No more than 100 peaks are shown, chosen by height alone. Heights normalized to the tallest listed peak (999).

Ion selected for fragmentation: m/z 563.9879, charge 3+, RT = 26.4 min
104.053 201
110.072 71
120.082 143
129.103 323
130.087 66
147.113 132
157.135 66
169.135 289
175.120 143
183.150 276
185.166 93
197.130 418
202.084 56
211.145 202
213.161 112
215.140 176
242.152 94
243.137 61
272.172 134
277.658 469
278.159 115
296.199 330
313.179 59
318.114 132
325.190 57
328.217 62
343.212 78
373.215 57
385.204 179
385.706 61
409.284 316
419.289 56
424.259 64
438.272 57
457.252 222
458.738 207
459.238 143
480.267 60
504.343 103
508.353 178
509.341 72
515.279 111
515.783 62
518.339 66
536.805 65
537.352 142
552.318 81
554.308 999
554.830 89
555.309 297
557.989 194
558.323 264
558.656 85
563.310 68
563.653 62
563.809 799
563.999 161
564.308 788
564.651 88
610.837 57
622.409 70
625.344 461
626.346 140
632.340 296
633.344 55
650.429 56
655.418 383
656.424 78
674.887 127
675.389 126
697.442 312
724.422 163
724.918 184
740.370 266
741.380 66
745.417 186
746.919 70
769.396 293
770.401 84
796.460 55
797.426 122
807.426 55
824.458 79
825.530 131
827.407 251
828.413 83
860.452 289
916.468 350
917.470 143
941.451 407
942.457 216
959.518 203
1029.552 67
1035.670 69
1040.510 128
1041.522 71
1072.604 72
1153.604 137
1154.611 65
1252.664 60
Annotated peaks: y(1) +R 175.120 | y(2) +P 272.172 | y(3) +A 343.212 | y(4) +N 457.252 | y(5) +P 554.308 | y(5)++ 277.658 | y(6) +A 625.344 | y(6)++ 313.179 | y(7) +D 740.370 | y(8) +S 827.407 | y(9) +N 941.451 | y(10) +V 1040.510 | y(11) +L 1153.604 | y(12) +V 1252.664 | b(3) +AGI 242.152 | b(5) +PV 438.272 | b(6) +V 537.352 | b(7) +L 650.429 | precursor-H2O+++ 557.989 | internal PVV 296.199 | internal IPVV 409.284 | internal PVVLV 508.353 | y(5)++ isotope 278.159 | y(5) isotope 555.309 | precursor-H2O+++ isotope 558.323 | precursor-H2O+++ 2nd isotope 558.656 | y(6) isotope 626.346 | y(7) isotope 741.380 | y(8) isotope 828.413 | y(9) isotope 942.457 | y(10) isotope 1041.522 | y(11) isotope 1154.611
Peptide: AGIPVVLVNSDAPNAPR (confidence 0.99)
Mods: none; Formula: C74H124N22O23; Monoisotopic mass: 1688.9210 Da; Share of listed intensity explained: 39%; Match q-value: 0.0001; Precursor neutral mass: 1688.942 Da; Stretches of unproven order: A1-I3, P4-V5

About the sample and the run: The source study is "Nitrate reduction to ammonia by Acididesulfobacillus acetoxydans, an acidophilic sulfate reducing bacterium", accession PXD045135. Taxon: Acididesulfobacillus acetoxydans. The sample: strain: DSM 29876; material: cells; medium: anoxic basal medium with glycerol and yeast extract; time: mid-exponential phase; treatment: sulfate as electron acceptor (20 mM sulfate). The digest was prepared with trypsin. Mass spectrometer Orbitrap Exploris 480, fragmentation HCD.